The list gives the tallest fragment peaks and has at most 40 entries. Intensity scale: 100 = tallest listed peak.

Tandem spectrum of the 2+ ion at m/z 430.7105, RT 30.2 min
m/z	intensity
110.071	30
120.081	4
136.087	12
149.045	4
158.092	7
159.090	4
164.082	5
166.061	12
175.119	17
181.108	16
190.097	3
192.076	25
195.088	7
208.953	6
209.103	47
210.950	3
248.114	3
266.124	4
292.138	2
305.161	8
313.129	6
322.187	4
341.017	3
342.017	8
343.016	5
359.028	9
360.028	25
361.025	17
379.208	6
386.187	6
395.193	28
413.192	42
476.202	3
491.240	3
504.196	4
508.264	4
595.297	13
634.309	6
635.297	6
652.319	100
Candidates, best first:
1) AHGSWFR (very high, 99%)
Formula: C40H53N13O9
Monoisotopic mass: 859.4089 Da
Explained intensity: 62%
Protein match: Ectonucleoside triphosphate diphosphohydrolase 7 (ENTPD7, Q9NQZ7)
Position in protein: 538-544
Protein's organism: Homo sapiens
Precursor neutral mass: 859.406 Da
Annotation:
175.119 → y1
322.187 → y2
508.264 → y3
595.297 → y4
652.319 → y5
395.193 → y6 2+
209.103 → b2
266.124 → b3
158.092 → y1-NH3
305.161 → y2-NH3
491.240 → y3-NH3
634.309 → y5-H2O
635.297 → y5-NH3
386.187 → y6-H2O 2+
248.114 → b3-H2O
181.108 → a2
195.088 → HG internal
110.071 → immonium H
120.081 → immonium F
159.090 → immonium W

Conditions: Sample: Homo sapiens. The fragments were produced by HCD.